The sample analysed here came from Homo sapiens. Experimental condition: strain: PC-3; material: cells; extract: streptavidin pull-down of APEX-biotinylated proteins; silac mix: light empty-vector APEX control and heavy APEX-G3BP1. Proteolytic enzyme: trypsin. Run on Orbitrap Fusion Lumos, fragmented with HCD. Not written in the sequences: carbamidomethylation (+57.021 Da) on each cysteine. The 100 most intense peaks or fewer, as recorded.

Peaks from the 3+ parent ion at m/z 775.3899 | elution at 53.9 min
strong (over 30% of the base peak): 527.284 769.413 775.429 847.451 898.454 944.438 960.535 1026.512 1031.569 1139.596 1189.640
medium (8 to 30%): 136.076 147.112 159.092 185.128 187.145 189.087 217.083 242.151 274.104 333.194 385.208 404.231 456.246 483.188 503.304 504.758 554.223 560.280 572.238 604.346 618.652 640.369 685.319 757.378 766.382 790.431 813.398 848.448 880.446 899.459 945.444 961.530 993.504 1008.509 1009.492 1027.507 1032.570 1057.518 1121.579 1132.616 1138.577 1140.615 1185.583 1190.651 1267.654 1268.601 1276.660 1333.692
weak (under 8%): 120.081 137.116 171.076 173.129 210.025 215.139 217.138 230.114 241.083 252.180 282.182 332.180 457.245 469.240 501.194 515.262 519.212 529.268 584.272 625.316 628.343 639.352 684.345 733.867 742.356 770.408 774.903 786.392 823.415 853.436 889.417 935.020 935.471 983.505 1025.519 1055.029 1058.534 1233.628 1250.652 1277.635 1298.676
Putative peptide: LK[Label:13C(6)15N(2)]SM[Oxidation]EAEMIQLQEELAAAER[Label:13C(6)15N(4)]
Est. probability: 99%
Close rivals: none found
Theoretical neutral mass: 2323.1519 Da; Precursor error: -1.7 ppm; Share of listed intensity explained: 36%; Species: Homo sapiens
Labelled peaks:
mz,ion
898.454,y8
1026.512,y9
944.438,b8
527.284,y5
1139.596,y10
769.413,y7
1185.583,b10
640.369,y6
1057.518,b9
456.246,y4
1027.507,y9 M+1
899.459,y8 M+1
1009.492,y9-17
813.398,b7
1008.509,y9-18
945.444,b8 M+1
385.208,y3
1267.654,y11
880.446,y8-18
1121.579,y10-18
185.128,y1
504.758,y9-18(2+)
457.245,y4 M+1
1298.676,b11
684.345,b6
529.268,b9(2+)